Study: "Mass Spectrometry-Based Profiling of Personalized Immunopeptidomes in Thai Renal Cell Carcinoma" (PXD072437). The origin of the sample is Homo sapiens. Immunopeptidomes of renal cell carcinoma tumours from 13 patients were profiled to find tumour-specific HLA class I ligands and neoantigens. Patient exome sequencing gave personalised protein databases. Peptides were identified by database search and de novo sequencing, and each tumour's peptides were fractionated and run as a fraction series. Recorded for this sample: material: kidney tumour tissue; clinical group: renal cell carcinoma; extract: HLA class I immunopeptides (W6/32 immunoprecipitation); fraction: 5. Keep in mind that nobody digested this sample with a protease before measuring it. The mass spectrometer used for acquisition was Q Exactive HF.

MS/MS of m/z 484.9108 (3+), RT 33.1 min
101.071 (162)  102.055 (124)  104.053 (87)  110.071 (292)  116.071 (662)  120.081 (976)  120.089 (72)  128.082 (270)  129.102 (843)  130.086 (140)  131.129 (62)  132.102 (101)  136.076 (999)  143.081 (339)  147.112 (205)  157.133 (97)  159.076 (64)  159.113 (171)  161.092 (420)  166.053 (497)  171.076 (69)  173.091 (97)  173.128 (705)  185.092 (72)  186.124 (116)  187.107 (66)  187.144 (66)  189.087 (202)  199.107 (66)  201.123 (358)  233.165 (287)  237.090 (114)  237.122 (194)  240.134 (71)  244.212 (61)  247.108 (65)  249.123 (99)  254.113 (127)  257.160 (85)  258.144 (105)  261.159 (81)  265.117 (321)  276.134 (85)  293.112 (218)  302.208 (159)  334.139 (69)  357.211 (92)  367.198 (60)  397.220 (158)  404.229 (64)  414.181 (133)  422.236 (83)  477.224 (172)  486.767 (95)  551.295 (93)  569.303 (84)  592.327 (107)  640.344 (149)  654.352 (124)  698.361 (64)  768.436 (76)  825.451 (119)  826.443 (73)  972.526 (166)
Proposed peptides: {"STYEFGKAFFQK": "very strong"}
Modifications: none
Formula: C70H97N15O19
Error: +1.4 ppm
Explained intensity: 43%
Bond coverage: 9 of 11
Species: Homo sapiens
Residues whose order the peaks leave open: S1-T2, F10-Q11
Annotation:
101.071 (162) [imm. Q]  102.055 (124) [imm. E]  104.053 (87) [?]  110.071 (292) [?]  116.071 (662) [?]  120.081 (976) [imm. F]  120.089 (72) [?]  128.082 (270) [?]  129.102 (843) [y1-H2O]  130.086 (140) [y1-NH3]  131.129 (62) [?]  132.102 (101) [?]  136.076 (999) [imm. Y]  143.081 (339) [?]  147.112 (205) [y1]  157.133 (97) [?]  159.076 (64) [?]  159.113 (171) [?]  161.092 (420) [a2]  166.053 (497) [?]  171.076 (69) [b2-H2O]  173.091 (97) [?]  173.128 (705) [?]  185.092 (72) [?]  186.124 (116) [?]  187.107 (66) [?]  187.144 (66) [?]  189.087 (202) [b2]  199.107 (66) [?]  201.123 (358) [?]  233.165 (287) [?]  237.090 (114) [?]  237.122 (194) [?]  240.134 (71) [?]  244.212 (61) [?]  247.108 (65) [?]  249.123 (99) [?]  254.113 (127) [?]  257.160 (85) [y2-H2O]  258.144 (105) [y2-NH3]  261.159 (81) [?]  265.117 (321) [?]  276.134 (85) [?]  293.112 (218) [?]  302.208 (159) [?]  334.139 (69) [b3-H2O]  357.211 (92) [?]  367.198 (60) [?]  397.220 (158) [?]  404.229 (64) [y3-H2O]  414.181 (133) [?]  422.236 (83) [y3]  477.224 (172) [?]  486.767 (95) [y8++]  551.295 (93) [y9++]  569.303 (84) [y4]  592.327 (107) [?]  640.344 (149) [y5]  654.352 (124) [?]  698.361 (64) [?]  768.436 (76) [y6]  825.451 (119) [y7]  826.443 (73) [?]  972.526 (166) [y8]